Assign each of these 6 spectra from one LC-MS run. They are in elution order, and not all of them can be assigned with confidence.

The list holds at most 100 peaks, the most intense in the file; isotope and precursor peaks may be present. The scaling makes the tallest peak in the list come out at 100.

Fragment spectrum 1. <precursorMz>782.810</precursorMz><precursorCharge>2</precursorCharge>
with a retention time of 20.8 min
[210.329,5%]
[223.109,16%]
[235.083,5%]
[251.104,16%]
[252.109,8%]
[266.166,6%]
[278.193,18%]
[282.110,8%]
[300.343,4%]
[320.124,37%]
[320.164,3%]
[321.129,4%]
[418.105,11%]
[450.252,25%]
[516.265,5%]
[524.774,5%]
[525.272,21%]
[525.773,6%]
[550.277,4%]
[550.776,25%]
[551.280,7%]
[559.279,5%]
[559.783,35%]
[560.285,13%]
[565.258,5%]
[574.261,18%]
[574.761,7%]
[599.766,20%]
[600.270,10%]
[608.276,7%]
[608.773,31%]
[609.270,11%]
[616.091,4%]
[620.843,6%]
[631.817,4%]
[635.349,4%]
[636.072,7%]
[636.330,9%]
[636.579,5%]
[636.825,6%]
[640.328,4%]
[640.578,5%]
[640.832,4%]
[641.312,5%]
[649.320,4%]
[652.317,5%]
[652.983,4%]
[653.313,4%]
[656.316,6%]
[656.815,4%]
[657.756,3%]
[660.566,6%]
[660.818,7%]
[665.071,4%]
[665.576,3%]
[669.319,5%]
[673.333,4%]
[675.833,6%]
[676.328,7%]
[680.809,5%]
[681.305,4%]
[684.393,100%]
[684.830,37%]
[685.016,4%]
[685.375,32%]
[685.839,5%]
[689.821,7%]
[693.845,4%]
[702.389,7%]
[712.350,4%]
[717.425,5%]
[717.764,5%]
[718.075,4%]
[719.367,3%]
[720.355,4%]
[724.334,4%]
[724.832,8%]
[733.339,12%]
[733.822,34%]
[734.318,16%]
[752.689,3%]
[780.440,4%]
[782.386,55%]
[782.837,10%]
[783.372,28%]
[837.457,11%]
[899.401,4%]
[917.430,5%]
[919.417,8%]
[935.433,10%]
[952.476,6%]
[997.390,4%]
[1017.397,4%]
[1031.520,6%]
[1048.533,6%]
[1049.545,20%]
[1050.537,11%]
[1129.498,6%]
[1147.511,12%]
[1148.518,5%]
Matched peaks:
266.166  y2
450.252  y4
935.433  y8
1147.511  y10
574.261  y10++
657.756  y11++
251.104  b2
418.105  b3
780.440  y7-H3PO4
837.457  y8-H3PO4
917.430  y8-H2O
952.476  y9-H3PO4
1049.545  y10-H3PO4
1129.498  y10-H2O
525.272  y10-H3PO4++
565.258  y10-H2O++
608.773  y11-H3PO4++
320.124  b3-H3PO4
1017.397  b9-H3PO4
223.109  a2
733.822  precursor-H3PO4++
321.129  b3-H3PO4 13C
525.773  y10-H3PO4++ 13C
574.761  y10++ 13C
609.270  y11-H3PO4++ 13C
734.318  precursor-H3PO4++ 13C
1148.518  y10 13C
Putative IDs:
1. SYS[Phospho]PDGK[Label:2H(4)]ES[Phospho]PSDK[Label:2H(4)]: almost certain
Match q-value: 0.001

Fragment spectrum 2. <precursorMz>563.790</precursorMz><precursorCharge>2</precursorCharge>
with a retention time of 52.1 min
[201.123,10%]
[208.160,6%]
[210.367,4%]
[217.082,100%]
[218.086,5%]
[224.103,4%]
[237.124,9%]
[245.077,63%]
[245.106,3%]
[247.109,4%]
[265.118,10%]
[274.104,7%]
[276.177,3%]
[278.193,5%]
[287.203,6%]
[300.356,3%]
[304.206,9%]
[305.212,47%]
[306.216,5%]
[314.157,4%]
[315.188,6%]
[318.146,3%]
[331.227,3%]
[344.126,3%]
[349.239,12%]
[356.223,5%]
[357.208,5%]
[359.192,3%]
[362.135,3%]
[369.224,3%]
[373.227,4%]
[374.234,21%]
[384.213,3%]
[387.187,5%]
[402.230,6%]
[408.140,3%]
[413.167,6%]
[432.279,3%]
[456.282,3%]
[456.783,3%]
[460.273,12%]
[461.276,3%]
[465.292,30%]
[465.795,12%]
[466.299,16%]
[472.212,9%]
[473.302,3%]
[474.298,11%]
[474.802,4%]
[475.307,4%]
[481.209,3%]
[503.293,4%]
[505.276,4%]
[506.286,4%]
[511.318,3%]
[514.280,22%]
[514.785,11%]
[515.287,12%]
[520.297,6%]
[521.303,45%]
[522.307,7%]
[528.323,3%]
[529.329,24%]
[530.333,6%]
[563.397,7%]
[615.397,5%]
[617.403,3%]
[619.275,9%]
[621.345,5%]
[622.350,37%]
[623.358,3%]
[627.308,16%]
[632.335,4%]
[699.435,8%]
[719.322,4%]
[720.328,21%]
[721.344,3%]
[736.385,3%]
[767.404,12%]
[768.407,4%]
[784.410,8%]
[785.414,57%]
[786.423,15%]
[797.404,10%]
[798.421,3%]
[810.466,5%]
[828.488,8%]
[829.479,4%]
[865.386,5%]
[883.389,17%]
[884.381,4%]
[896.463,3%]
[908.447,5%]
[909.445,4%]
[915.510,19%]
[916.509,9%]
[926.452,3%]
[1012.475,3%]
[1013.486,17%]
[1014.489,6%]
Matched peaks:
349.239  y3
627.308  y5
314.157  y5++
797.404  y7
926.452  y8
1013.486  y9
201.123  b2
387.187  b4
331.227  y3-H2O
432.279  y4-H3PO4
529.329  y5-H3PO4
699.435  y7-H3PO4
828.488  y8-H3PO4
908.447  y8-H2O
915.510  y9-H3PO4
359.192  a4
530.333  y5-H3PO4 13C
909.445  y8-H2O 13C
916.509  y9-H3PO4 13C
1014.489  y9 13C
Putative IDs:
1. ISEGLPT[Phospho]PTK[Label:2H(4)]: almost certain
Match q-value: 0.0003

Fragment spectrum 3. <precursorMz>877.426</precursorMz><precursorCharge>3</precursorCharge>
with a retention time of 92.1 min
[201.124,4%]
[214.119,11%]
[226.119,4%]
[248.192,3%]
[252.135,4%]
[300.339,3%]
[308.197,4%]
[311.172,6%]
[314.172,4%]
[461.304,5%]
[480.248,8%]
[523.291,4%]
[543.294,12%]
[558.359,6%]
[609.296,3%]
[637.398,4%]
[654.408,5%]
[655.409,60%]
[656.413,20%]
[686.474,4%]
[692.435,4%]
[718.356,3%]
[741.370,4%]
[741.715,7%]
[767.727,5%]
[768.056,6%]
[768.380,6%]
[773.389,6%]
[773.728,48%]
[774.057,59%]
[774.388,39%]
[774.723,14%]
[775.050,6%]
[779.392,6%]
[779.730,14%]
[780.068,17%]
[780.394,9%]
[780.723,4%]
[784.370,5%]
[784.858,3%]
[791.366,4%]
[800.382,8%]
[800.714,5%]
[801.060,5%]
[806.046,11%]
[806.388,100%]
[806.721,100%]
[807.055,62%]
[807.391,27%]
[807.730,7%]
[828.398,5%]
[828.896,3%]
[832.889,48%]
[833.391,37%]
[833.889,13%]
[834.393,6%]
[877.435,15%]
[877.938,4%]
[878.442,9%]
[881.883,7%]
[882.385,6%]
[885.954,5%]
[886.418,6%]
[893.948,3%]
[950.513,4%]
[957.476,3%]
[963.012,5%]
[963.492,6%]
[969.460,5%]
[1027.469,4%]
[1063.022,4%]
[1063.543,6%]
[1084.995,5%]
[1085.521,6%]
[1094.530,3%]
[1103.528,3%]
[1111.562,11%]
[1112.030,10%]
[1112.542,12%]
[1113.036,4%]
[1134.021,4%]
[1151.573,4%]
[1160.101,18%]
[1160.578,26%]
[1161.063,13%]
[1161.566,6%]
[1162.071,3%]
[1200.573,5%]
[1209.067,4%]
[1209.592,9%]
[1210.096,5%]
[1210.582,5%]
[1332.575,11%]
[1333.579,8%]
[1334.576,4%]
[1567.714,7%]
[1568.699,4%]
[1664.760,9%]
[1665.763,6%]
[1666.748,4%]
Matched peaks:
461.304  y5
558.359  y6
655.409  y7
543.294  y10++
969.460  y17++
1112.030  y20++
1209.067  y22++
806.388  y22+++
214.119  b2
311.172  b3
1134.021  b20++
1063.022  y20-H3PO4++
1103.528  y20-NH3++
1111.562  y21-H3PO4++
1160.101  y22-H3PO4++
1200.573  y22-NH3++
252.135  internal PPG
480.248  internal PPGLD
656.413  y7 13C
806.721  y22+++ 13C
807.055  y22+++ 13C2
807.391  y22+++ 13C3
1112.542  y20++ 13C
1113.036  y20++ 13C2
Putative IDs:
1. NVPPGLDEYNPFSDS[Phospho]R[Label:13C(6)]TPPPGGVK[Label:2H(4)]: about even
2. NVPPGLDEYNPFSDSR[Label:13C(6)]T[Phospho]PPPGGVK[Label:2H(4)]: less likely
The peaks do not settle the modification site.

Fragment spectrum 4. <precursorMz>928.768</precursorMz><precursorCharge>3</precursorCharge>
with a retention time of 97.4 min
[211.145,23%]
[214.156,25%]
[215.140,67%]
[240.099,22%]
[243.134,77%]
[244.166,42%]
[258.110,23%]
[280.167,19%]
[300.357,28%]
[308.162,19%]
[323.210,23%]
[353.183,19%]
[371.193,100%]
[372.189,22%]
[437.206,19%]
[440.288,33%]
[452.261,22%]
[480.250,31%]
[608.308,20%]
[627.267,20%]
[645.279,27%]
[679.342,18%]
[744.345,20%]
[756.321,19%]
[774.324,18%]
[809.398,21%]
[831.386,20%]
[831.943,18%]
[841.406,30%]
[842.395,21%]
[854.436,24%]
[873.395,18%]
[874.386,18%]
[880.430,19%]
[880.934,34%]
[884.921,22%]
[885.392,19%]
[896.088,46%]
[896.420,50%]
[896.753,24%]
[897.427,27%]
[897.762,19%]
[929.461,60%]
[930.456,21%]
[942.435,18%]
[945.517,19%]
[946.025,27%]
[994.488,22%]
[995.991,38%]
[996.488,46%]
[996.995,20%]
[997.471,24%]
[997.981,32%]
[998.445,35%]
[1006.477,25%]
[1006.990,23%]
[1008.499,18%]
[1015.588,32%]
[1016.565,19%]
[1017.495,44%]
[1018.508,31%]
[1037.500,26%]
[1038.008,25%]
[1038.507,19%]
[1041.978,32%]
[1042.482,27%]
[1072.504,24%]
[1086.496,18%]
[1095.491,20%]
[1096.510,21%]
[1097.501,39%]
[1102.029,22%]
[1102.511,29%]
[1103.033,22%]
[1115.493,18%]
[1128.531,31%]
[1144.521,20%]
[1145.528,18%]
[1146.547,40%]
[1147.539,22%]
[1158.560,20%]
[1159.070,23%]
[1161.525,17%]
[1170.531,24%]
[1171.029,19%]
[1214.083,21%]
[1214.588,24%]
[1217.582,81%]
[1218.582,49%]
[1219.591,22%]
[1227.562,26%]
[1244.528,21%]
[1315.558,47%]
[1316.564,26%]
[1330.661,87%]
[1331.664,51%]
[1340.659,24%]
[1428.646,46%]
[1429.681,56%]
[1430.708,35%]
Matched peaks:
1115.493  y8
1244.528  y9
1315.558  y10
1428.646  y11
1086.496  y18++
243.134  b2
371.193  b3
1144.521  b10
854.436  y7-H3PO4
1017.495  y8-H3PO4
1146.547  y9-H3PO4
1217.582  y10-H3PO4
1330.661  y11-H3PO4
1037.500  y18-H3PO4++
1102.029  y19-H3PO4++
1158.560  y20-H3PO4++
353.183  b3-H2O
997.471  b9-H2O
998.445  b9-NH3
215.140  a2
1038.008  y18-H3PO4++ 13C
1038.507  y18-H3PO4++ 13C2
1145.528  b10 13C
1159.070  y20-H3PO4++ 13C
1218.582  y10-H3PO4 13C
1219.591  y10-H3PO4 13C2
1316.564  y10 13C
1331.664  y11-H3PO4 13C
Putative IDs:
1. LEQLESGEEELVLAEYES[Phospho]DEEK[Label:2H(4)]K[Label:2H(4)]: almost certain
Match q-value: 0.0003

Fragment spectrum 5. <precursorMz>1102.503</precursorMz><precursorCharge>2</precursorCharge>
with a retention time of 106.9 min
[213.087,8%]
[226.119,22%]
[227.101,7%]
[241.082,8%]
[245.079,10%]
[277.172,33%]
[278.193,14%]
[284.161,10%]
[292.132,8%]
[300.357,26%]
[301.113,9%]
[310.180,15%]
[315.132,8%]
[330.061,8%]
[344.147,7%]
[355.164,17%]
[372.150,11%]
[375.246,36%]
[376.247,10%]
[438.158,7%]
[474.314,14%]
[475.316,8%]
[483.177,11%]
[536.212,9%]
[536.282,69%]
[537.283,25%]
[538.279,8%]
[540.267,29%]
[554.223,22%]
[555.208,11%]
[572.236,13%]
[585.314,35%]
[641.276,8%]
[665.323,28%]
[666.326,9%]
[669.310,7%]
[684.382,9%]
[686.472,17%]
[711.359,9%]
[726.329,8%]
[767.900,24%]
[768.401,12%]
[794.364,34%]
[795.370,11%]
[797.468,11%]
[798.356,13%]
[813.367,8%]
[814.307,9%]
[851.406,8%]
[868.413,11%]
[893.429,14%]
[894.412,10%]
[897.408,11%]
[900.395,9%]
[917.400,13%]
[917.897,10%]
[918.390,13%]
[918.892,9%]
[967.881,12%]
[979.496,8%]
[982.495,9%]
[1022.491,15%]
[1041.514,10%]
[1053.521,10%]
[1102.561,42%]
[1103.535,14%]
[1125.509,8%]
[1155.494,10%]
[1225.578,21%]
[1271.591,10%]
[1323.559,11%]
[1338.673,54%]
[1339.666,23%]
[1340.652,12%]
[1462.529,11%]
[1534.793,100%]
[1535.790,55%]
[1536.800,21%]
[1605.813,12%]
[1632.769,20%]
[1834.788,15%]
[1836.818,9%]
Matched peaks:
585.314  y5
684.382  y6
797.468  y7
1323.559  y11
1632.769  y14
572.236  b6
1225.578  y11-H3PO4
1338.673  y12-H3PO4
1534.793  y14-H3PO4
767.900  y14-H3PO4++
1605.813  y15-H3PO4
554.223  b6-H2O
555.208  b6-NH3
1053.521  precursor-H3PO4++
301.113  internal GEN
315.132  internal ENA
372.150  internal AGEN
768.401  y14-H3PO4++ 13C
1339.666  y12-H3PO4 13C
1535.790  y14-H3PO4 13C
1536.800  y14-H3PO4 13C2
Putative IDs:
1. EAGENAPVLS[Phospho]DDELVSMSVR[Label:13C(6)]: highly likely
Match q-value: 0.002

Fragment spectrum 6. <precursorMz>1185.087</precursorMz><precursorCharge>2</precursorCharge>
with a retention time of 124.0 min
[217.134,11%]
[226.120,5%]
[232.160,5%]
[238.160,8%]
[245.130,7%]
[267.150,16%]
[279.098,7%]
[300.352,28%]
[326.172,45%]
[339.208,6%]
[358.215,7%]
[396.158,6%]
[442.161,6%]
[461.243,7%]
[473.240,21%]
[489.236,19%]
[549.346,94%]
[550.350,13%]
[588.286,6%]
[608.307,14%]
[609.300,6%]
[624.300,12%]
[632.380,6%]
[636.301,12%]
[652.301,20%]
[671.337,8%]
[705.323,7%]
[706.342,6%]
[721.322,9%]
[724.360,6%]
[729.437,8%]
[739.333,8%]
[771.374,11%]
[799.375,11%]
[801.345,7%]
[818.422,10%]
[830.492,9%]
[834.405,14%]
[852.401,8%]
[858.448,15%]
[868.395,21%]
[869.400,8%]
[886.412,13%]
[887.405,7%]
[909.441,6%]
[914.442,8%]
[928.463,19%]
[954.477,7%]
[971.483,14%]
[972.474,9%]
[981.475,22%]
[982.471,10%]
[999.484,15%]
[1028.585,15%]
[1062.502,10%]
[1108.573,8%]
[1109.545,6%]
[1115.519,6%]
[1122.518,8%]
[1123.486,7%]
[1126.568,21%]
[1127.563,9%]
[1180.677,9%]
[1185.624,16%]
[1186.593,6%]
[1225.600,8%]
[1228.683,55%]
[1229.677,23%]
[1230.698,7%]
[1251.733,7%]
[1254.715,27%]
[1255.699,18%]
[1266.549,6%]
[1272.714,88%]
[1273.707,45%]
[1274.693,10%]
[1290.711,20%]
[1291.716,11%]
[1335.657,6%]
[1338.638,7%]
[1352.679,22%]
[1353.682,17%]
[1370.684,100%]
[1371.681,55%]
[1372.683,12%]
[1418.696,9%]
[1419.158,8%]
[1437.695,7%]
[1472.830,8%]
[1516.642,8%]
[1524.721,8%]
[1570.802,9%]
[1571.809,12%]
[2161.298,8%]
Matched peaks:
238.160  y2
339.208  y3
549.346  y5
928.463  y8
1126.568  y10
1370.684  y12
1570.802  y14
245.130  b2
358.215  b3
473.240  b4
636.301  b5
799.375  b6
886.412  b7
999.484  b8
632.380  y6-H3PO4
830.492  y8-H3PO4
1028.585  y10-H3PO4
1108.573  y10-H2O
1109.545  y10-NH3
1272.714  y12-H3PO4
1352.679  y12-H2O
1472.830  y14-H3PO4
858.448  y15-H2O++
868.395  b7-H2O
981.475  b8-H2O
1225.600  b10-H2O
217.134  a2
608.307  a5
771.374  a6
971.483  a8
279.098  internal DY
326.172  internal PLD
442.161  internal DYY
461.243  internal YSIP
489.236  internal PLDY
652.301  internal PLDYY
739.333  internal PLDYYS
550.350  y5 13C
869.400  b7-H2O 13C
982.471  b8-H2O 13C
1127.563  y10 13C
1273.707  y12-H3PO4 13C
1353.682  y12-H2O 13C
1371.681  y12 13C
1372.683  y12 13C2
1571.809  y14 13C
Putative IDs:
1. FPLDYYSIPFPTPTT[Phospho]PLTGR[Label:13C(6)]: highly likely

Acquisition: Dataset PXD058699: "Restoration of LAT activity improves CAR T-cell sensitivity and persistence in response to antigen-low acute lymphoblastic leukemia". Source organism: Homo sapiens. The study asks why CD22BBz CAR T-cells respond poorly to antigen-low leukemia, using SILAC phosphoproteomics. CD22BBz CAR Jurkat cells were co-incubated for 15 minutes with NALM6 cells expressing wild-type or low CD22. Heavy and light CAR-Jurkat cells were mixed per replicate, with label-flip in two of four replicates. The digest was prepared with trypsin. Instrument = Q Exactive HF-X; fragmentation = HCD.